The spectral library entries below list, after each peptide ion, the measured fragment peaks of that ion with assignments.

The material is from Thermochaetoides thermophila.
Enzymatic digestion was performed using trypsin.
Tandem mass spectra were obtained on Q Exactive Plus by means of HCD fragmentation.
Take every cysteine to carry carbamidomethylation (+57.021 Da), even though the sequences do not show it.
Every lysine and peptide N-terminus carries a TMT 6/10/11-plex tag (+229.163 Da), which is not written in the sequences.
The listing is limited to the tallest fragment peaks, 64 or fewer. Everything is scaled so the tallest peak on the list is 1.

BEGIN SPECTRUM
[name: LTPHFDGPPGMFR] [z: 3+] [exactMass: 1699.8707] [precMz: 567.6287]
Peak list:
110.071: 0.408 immonium H
120.080: 0.392 immonium F
173.467: 0.148
175.118: 0.194 y1
198.076: 0.133
230.170: 0.148 tag ion
248.180: 0.094
257.183: 0.096
325.712: 0.406
339.709: 0.459 b4++
343.253: 0.117 b1
352.680: 0.111 y6++
376.275: 0.172
399.246: 0.039
400.275: 0.063
426.290: 0.104 b2-H2O
433.243: 0.081
441.757: 0.043
443.297: 0.041
444.301: 0.883 b2
470.757: 0.351 b6++
479.352: 0.058
483.276: 0.039
489.358: 0.051
497.273: 0.121
497.327: 0.160
499.267: 0.145 b7++
510.247: 0.056 y4
518.794: 0.046
523.343: 0.131 b3-H2O
532.791: 0.251
541.353: 0.097 b3
544.836: 0.038
547.793: 0.080 b8++
557.349: 0.052
561.625: 0.073 parent-H2O+++
572.360: 0.053
592.327: 0.069
606.326: 0.191
607.300: 0.406 y5
624.832: 0.070 b10++
650.418: 0.097 a4
651.704: 0.049
678.412: 0.267 b4
687.327: 0.038 y6-NH3
690.432: 0.065
691.882: 0.082
704.353: 0.244 y6
727.385: 0.048
744.348: 0.058 y7-NH3
746.361: 0.050
756.403: 0.183
761.375: 1.000 y7
763.370: 0.039
763.418: 0.066
805.462: 0.070
812.944: 0.085
839.383: 0.038
876.401: 0.555 y8
940.504: 0.040 b6
997.527: 0.046 b7
1005.459: 0.049 y9-H2O
1023.469: 0.408 y9
1160.527: 0.050 y10
END SPECTRUM
Est. probability: 99%

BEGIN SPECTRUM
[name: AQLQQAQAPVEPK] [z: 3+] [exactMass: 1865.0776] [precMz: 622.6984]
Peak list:
101.071: 0.032 immonium Q
110.071: 0.029
169.097: 0.029 AP internal
169.133: 0.179 PV-CO internal
173.468: 0.047
197.128: 0.142 PV internal
199.107: 0.036 EP-CO internal
200.103: 0.107 QA internal
227.102: 0.097 EP internal
230.170: 0.153 tag ion
237.167: 0.039 y2++
240.097: 0.046
248.180: 0.077
257.123: 0.033 QQ internal
271.678: 0.071
280.191: 0.049
301.206: 0.028 b1
310.150: 0.029
311.135: 0.033
326.170: 0.161 PVE internal
328.160: 0.041 QQA internal
335.707: 0.180
344.220: 0.047
362.694: 0.117
376.274: 0.187 y1
398.231: 0.036
399.734: 0.169
429.265: 0.260 b2
435.254: 0.177
458.767: 0.055
472.325: 0.042
473.327: 1.000 y2
477.321: 0.068
480.313: 0.029
514.355: 0.035 a3
534.802: 0.126
542.349: 0.309 b3
559.376: 0.034
584.360: 0.143 y3-H2O
591.366: 0.177
597.354: 0.054
597.604: 0.057
602.370: 0.272 y3
642.411: 0.041 a4
670.407: 0.478 b4
690.434: 0.105
701.439: 0.122 y4
724.382: 0.173
770.472: 0.033
781.434: 0.027 b5-NH3
797.484: 0.036
798.489: 0.847 y5
819.476: 0.033
823.449: 0.086
841.508: 0.032 a6
869.507: 0.342 b6
886.529: 0.040
916.529: 0.104
924.499: 0.035
952.492: 0.213
969.563: 0.043 a7
980.553: 0.035
997.562: 0.269 b7
1068.599: 0.214 b8
END SPECTRUM
Est. probability: 99%

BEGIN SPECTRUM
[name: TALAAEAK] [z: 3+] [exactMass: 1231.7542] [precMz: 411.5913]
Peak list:
102.055: 0.126 immonium E
115.086: 0.028 AA-CO internal
143.081: 0.031 AA internal
155.081: 0.110
173.092: 0.104 AE-CO internal
173.149: 0.018
173.468: 0.033
176.160: 0.011
183.076: 0.042 AE-H2O internal
184.060: 0.014
201.087: 0.091 AE internal
224.160: 0.038 y2++
230.170: 0.175 tag ion
248.181: 0.011
279.676: 0.012 y3-H2O++
287.191: 0.013
293.691: 0.010
303.222: 0.019 a1
306.681: 0.011
330.269: 0.011
331.217: 0.118 b1
331.251: 0.011
358.228: 0.020
359.250: 0.012 y1-NH3
374.259: 0.076 a2
375.272: 0.027
376.275: 0.731 y1
384.243: 0.026 b2-H2O
386.259: 0.014
401.248: 0.021
402.254: 0.609 b2
446.309: 0.037
447.312: 0.884 y2
487.343: 0.153 a3
500.303: 0.013
505.318: 0.015
514.333: 0.039
515.338: 0.965 b3
558.343: 0.150 y3-H2O
558.382: 0.060 a4
575.353: 0.013
576.355: 0.350 y3
585.372: 0.046
586.375: 1.000 b4
611.369: 0.011
614.346: 0.023
629.425: 0.035
647.392: 0.128 y4
656.412: 0.014
657.413: 0.323 b5
666.416: 0.013
718.428: 0.020 y5
758.461: 0.015 a6
786.455: 0.049 b6
END SPECTRUM
Est. probability: 99%